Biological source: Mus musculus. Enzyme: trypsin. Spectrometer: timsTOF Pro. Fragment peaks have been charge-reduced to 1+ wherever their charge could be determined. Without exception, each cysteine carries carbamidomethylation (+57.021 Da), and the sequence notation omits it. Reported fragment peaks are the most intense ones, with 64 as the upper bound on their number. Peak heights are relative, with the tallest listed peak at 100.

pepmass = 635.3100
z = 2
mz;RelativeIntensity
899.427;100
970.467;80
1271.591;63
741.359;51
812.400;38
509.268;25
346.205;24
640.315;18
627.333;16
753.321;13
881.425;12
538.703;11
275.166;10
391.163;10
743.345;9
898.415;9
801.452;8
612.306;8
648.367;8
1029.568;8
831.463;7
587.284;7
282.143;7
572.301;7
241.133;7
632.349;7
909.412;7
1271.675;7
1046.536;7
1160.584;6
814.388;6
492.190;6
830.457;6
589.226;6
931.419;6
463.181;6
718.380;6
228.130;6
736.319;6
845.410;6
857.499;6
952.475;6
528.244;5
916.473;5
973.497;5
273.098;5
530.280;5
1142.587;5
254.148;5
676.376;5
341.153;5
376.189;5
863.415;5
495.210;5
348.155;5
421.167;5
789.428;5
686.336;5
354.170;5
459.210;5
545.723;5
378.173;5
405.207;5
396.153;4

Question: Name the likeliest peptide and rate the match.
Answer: EGIASATMYAGAK
Confidence: firm, 99%

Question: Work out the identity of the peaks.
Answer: 275.166 is y3, 282.143 is b3-H2O, 346.205 is y4, 391.163 is int SATM, 509.268 is y5, 612.306 is b7-H2O, 640.315 is y6, 741.359 is y7, 743.345 is b8-H2O, 812.400 is y8, 881.425 is y9-H2O, 899.427 is y9, 970.467 is y10

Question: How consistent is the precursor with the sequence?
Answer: With a calculated m/z of 635.3108, the error comes to -1.3 ppm.

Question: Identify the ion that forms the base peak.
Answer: The peak at m/z 899.427 is y9: the last 9 residues (SATMYAGAK), charge 1+.

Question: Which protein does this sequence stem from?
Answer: Cytosolic 5'-nucleotidase 1B (Nt5c1b, Q91YE9), residues 402 to 414.

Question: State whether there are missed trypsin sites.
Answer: Missed cleavages: none.